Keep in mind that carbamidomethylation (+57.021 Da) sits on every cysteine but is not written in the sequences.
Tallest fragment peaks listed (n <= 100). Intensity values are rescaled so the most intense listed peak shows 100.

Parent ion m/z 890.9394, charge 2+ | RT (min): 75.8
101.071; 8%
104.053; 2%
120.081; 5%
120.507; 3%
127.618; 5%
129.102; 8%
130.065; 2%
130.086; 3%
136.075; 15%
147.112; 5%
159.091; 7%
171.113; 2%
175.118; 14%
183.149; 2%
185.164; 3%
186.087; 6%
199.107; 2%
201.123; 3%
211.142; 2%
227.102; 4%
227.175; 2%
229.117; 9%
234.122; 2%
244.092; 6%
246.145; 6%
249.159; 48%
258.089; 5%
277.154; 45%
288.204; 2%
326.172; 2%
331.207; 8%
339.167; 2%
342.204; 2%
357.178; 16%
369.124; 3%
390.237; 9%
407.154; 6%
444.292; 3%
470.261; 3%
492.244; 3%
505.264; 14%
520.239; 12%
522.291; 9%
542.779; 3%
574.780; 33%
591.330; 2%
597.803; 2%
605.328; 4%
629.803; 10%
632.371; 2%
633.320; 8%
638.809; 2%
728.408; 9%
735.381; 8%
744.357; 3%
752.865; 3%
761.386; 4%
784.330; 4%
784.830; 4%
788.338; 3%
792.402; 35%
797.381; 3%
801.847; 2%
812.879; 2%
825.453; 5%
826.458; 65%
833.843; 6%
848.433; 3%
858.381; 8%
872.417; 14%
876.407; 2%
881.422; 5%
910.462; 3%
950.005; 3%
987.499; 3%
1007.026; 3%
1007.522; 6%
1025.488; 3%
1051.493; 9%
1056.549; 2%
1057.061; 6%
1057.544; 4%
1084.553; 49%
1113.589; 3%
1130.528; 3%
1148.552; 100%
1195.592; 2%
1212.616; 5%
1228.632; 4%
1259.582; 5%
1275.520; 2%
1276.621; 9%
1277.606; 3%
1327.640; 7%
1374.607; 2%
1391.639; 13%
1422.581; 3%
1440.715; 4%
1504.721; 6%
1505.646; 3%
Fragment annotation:
imm(Q)	101.071
imm(M)	104.053
imm(Y)	136.075
IG internal	171.113
y_1	175.118
LD-CO internal	201.123
IL internal	227.175
LD internal	229.117
DQ internal	244.092
a_2	249.159
PC internal	258.089
b_2	277.154
y_3	331.207
ILD internal	342.204
LDQ internal	357.178
b_3	390.237
y_4	444.292
ILDQ internal	470.261
b_4	505.264
y_11-CH4SO²⁺	542.779
y_11²⁺	574.780
y_5	591.330
a_5	605.328
y_12-H2O²⁺	629.803
b_5	633.320
y_12²⁺	638.809
y_8-CH4SO	728.408
y_7	735.381
y_14-NH3²⁺	744.357
y_14²⁺	752.865
y_8	792.402
y_10-CH4SO	987.499
y_10	1051.493
y_11-CH4SO	1084.553
y_11	1148.552
y_12-CH4SO	1212.616
y_12-NH3	1259.582
y_12	1276.621
y_13-CH4SO	1327.640
y_13-NH3	1374.607
y_13	1391.639
y_14-CH4SO	1440.715
y_14	1504.721
Sequence: YILDQPCVGGSM[Oxidation]IGVR, probability 0.99
PTMs: oxidation on M12
Precursor mass error: -0.3 ppm
Backbone bonds with an ion: 11 of 15
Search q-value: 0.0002
Source protein: NADP-dependent oxidoreductase domain-containing protein (AXG93_829s1090, A0A176W212)
Location: 333-348
Neutral mass: 1779.864 Da
Order not fixed by the main ion series: Y1-I2, C7-V8, G10-S11, G14-V15

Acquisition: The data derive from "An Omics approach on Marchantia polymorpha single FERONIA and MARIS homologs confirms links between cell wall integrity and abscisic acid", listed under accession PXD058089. The sample originates from Marchantia polymorpha. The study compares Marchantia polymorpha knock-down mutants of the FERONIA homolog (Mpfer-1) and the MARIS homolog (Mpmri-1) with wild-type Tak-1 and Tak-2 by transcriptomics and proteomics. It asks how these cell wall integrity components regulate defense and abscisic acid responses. Sample conditions: run type: fraction series; material: thallus with rhizoids; pooled conditions: Tak-1, Tak-2, Mpfer-1, Mpmri-1; extract: strong cation exchange fractionation; fraction: SCX fraction 6. Proteins were digested with trypsin. Fragmentation was carried out by HCD, with Q Exactive Plus as the instrument.